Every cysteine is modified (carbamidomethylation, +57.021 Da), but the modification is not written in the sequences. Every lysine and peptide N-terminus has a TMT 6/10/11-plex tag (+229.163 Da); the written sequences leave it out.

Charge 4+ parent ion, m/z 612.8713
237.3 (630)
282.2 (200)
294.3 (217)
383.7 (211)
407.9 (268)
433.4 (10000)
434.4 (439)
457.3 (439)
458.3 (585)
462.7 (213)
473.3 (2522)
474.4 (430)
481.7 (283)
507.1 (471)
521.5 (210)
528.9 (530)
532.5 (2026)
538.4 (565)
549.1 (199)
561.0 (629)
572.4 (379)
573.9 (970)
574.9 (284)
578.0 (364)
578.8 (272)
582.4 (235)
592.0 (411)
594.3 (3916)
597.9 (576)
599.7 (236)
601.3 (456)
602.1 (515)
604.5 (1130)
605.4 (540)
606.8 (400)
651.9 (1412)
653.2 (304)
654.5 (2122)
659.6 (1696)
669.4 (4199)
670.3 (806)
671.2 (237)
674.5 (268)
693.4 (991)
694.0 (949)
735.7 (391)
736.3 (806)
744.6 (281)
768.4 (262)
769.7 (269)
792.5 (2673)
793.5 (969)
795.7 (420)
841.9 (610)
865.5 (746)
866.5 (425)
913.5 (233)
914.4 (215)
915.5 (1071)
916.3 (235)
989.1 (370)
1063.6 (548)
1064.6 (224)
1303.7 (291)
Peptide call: AEPAAPPVTPAAPALPPVVPK
Chance of being right: 0.99
Mods: only the fixed ones
Precursor error: +0.1 ppm
Bonds covered: 8 of 20
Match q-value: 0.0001
Protein match: Protein PRRC2A (Prrc2a, Q7TSC1)
Measured neutral mass: 2447.456 Da
Identified fragments:
237.3 (630) = y2^2
282.2 (200) = ?
294.3 (217) = ?
383.7 (211) = ?
407.9 (268) = ?
433.4 (10000) = y6^2
434.4 (439) = ?
457.3 (439) = ?
458.3 (585) = ?
462.7 (213) = ?
473.3 (2522) = y2
474.4 (430) = y2 isotope
481.7 (283) = ?
507.1 (471) = ?
521.5 (210) = ?
528.9 (530) = ?
532.5 (2026) = b9^2
538.4 (565) = ?
549.1 (199) = ?
561.0 (629) = ?
572.4 (379) = y3
573.9 (970) = y9^2
574.9 (284) = ?
578.0 (364) = ?
578.8 (272) = ?
582.4 (235) = ?
592.0 (411) = ?
594.3 (3916) = ?
597.9 (576) = ?
599.7 (236) = ?
601.3 (456) = ?
602.1 (515) = ?
604.5 (1130) = ?
605.4 (540) = ?
606.8 (400) = ?
651.9 (1412) = b12^2
653.2 (304) = ?
654.5 (2122) = ?
659.6 (1696) = ?
669.4 (4199) = b5
670.3 (806) = b5 isotope
671.2 (237) = ?
674.5 (268) = ?
693.4 (991) = y12^2
694.0 (949) = ?
735.7 (391) = ?
736.3 (806) = b14^2
744.6 (281) = ?
768.4 (262) = ?
769.7 (269) = ?
792.5 (2673) = b15^2
793.5 (969) = ?
795.7 (420) = ?
841.9 (610) = y15^2
865.5 (746) = y6
866.5 (425) = y6 isotope
913.5 (233) = ?
914.4 (215) = ?
915.5 (1071) = ?
916.3 (235) = ?
989.1 (370) = ?
1063.6 (548) = b9
1064.6 (224) = b9 isotope
1303.7 (291) = ?

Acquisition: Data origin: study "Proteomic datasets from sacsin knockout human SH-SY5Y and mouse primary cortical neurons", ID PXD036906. Biological source: Mus musculus. The digestion used trypsin. Fragmentation type: CID. Fragment masses are of low resolution, good to about 0.5 m/z.